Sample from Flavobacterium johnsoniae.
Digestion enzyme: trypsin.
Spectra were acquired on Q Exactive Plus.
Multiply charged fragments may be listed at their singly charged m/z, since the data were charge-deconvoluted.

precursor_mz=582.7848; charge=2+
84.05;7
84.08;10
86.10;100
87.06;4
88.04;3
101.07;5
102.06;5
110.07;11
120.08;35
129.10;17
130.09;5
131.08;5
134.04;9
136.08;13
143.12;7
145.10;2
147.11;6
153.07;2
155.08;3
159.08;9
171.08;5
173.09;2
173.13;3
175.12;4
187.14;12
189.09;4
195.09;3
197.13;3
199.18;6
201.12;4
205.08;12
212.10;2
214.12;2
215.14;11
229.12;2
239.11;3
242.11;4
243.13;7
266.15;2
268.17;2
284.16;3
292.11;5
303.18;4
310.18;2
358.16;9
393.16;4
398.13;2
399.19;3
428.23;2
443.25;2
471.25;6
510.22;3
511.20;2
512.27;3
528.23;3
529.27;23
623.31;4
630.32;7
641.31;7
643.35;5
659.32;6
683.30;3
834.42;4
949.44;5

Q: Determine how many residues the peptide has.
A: 11 residues.

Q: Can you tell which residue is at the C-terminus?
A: It is aspartate (D).

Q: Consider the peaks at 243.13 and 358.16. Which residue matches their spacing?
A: Observed difference: 115.03. Matching residue: aspartate (D). Residue mass: 115.03.

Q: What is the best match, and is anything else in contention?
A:
#1 LEDLSTITSAD (99%)

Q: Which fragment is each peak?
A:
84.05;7 imm(E-H2O)
84.08;10 none
86.10;100 imm(L/I)
87.06;4 none
88.04;3 imm(D)
101.07;5 none
102.06;5 imm(E)
110.07;11 none
120.08;35 none
129.10;17 none
130.09;5 none
131.08;5 none
134.04;9 y1
136.08;13 none
143.12;7 none
145.10;2 none
147.11;6 none
153.07;2 none
155.08;3 none
159.08;9 none
171.08;5 none
173.09;2 none
173.13;3 none
175.12;4 none
187.14;12 none
189.09;4 none
195.09;3 none
197.13;3 none
199.18;6 none
201.12;4 none
205.08;12 y2
212.10;2 none
214.12;2 none
215.14;11 a2
229.12;2 none
239.11;3 none
242.11;4 none
243.13;7 b2
266.15;2 none
268.17;2 none
284.16;3 none
292.11;5 y3
303.18;4 none
310.18;2 none
358.16;9 b3
393.16;4 y4
398.13;2 none
399.19;3 none
428.23;2 none
443.25;2 a4
471.25;6 b4
510.22;3 none
511.20;2 none
512.27;3 none
528.23;3 none
529.27;23 none
623.31;4 none
630.32;7 none
641.31;7 b6-H2O
643.35;5 none
659.32;6 b6
683.30;3 none
834.42;4 none
949.44;5 none